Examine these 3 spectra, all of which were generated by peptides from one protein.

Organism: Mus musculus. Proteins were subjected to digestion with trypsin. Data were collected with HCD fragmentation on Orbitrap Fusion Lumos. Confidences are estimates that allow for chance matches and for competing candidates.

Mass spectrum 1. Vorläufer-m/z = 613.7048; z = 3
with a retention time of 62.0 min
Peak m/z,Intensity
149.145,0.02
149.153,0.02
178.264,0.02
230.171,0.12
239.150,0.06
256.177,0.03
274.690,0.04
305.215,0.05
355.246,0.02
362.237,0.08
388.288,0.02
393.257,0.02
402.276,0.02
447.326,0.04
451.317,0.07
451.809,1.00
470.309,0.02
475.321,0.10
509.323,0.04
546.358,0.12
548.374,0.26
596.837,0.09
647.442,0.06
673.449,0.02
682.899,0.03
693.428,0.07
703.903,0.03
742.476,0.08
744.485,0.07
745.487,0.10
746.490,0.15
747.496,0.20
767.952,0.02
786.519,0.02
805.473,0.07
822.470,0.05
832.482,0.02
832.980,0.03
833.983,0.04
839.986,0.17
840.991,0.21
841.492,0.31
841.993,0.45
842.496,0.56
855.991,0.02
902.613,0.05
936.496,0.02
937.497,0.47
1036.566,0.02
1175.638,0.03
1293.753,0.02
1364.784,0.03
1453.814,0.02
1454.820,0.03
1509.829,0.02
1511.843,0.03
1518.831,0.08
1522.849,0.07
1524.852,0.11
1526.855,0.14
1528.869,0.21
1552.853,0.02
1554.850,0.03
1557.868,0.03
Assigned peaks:
451.317  y1
548.374  y2
274.690  y2 2+
647.442  y3
402.276  y4 2+
902.613  y5
451.809  y5 2+
509.323  y6 2+
1293.753  y8
1364.784  y9
682.899  y9 2+
362.237  b1
475.321  b2
546.358  b3
693.428  b4
822.470  b5
937.497  b6
1036.566  b7
596.837  b8 2+
786.519  y4-NH3
1175.638  b8-NH3
447.326  a2
256.177  int. VR
355.246  int. VRV
305.215  intact tag
Ranked matches:
1. [TMTpro]-GIAFEDVRVPK[TMTpro] | very high, 99%

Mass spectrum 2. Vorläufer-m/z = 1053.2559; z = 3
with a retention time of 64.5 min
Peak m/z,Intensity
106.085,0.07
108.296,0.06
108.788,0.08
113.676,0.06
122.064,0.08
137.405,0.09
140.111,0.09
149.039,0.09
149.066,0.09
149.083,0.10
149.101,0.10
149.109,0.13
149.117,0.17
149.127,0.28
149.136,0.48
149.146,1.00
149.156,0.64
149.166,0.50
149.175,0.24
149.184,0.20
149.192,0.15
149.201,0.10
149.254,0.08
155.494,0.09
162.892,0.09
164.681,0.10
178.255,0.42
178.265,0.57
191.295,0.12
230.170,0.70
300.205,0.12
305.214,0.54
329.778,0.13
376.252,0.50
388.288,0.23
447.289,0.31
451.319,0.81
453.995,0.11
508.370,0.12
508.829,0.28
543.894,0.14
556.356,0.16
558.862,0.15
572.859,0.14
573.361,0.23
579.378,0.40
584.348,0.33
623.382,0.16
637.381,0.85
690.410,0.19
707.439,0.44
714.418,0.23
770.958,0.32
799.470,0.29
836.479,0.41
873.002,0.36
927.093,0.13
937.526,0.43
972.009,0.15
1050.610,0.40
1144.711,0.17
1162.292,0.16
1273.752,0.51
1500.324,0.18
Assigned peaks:
451.319  y1
579.378  y2
707.439  y3
836.479  y4
937.526  y5
1050.610  y6
376.252  b1
447.289  b2
584.348  b3
508.829  b4 2+
1144.711  b5
572.859  b5 2+
1273.752  b6
637.381  b6 2+
714.418  b8 2+
770.958  b9 2+
799.470  b10 2+
873.002  b11 2+
690.410  y3-NH3
556.356  a3
305.214  intact tag
Ranked matches:
1. [TMTpro]-AAHK[TMTpro]QEPGLGFSFELTEQQK[TMTpro] | very high, 99%

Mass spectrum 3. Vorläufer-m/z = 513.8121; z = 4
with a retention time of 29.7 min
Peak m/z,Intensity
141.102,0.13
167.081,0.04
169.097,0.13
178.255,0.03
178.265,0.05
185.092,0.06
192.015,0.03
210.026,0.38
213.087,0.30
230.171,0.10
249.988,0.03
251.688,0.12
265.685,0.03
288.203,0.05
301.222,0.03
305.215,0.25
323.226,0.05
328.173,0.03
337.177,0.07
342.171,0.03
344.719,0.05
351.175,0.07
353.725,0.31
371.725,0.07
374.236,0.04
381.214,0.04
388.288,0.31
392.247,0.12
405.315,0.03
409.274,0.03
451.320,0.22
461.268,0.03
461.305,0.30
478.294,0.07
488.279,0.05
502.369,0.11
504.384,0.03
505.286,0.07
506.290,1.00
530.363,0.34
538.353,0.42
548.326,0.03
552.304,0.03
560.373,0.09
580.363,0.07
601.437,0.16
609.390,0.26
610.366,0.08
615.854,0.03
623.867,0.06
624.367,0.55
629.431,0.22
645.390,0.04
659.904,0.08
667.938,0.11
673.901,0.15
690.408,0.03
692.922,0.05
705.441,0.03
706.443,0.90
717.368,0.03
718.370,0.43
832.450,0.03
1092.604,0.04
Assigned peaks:
451.320  y1
538.353  y2
609.390  y3
706.443  y4
353.725  y4 2+
667.938  y7 2+
392.247  b1
506.290  b2
718.370  b4
624.367  b6 2+
673.901  b7 2+
344.719  y4-H2O 2+
488.279  b2-H2O
615.854  b6-NH3 2+
478.294  a2
141.102  int. PA-CO
169.097  int. PA
185.092  int. PD-CO
213.087  int. PD
502.369  int. PK[TMTpro]-CO
530.363  int. PK[TMTpro]
629.431  int. PK[TMTpro]V
645.390  int. DPK[TMTpro]
305.215  intact tag
Ranked matches:
1. [TMTpro]-SNPDPK[TMTpro]VPASK[TMTpro] | very high, 99%

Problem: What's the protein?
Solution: Medium-chain specific acyl-CoA dehydrogenase, mitochondrial (Acadm, P45952).

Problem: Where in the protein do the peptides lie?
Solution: AAHKQEPGLGFSFELTEQQK (27-46), SNPDPKVPASK (207-217), GIAFEDVRVPK (249-259).

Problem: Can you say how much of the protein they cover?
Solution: 10% coverage, from 42 of 421 residues.